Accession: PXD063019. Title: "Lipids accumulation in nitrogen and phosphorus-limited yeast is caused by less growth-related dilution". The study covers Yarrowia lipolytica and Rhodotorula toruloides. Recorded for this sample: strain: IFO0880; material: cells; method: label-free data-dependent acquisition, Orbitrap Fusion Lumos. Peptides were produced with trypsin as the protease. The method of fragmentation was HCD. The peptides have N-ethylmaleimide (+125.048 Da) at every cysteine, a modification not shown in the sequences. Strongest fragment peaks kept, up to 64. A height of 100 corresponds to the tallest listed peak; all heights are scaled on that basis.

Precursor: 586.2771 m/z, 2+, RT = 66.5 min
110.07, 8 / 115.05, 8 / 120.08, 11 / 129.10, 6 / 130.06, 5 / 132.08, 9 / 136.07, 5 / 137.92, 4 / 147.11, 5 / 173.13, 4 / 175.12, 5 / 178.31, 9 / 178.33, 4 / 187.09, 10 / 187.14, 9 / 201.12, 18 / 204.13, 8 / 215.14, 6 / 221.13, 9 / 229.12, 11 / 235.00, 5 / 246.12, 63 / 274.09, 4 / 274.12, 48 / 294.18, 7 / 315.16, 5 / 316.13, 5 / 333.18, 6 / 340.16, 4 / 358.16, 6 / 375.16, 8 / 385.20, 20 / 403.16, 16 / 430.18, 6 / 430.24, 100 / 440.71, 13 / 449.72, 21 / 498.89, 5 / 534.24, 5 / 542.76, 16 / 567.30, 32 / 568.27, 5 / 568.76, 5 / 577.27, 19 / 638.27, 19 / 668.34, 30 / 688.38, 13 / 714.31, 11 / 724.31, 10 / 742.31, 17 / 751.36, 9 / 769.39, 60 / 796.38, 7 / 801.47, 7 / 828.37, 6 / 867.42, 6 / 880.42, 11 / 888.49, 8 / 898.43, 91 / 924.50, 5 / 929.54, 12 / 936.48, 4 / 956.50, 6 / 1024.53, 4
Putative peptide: SWETTHPGTR
Certainty: 99%
Mods: none | Explained intensity: 66% | Backbone bonds with an ion: 8 of 9 | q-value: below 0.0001 | Precursor neutral mass: 1170.540 Da | Peptide ends: one end was not made by the enzyme | Order not fixed by the main ion series: G8-T9
Ions assigned:
110.07: Imm-H
175.12: y1
246.12: a2
274.12: b2
316.13: int WE
333.18: y3
375.16: a3
385.20: y7++
403.16: b3
430.24: y4
440.71: y8-H2O++
449.72: y8++
534.24: y9-NH3++
542.76: y9++
567.30: y5
577.27: precursor-H2O++
668.34: y6
714.31: a6
742.31: b6
769.39: y7
880.42: y8-H2O
898.43: y8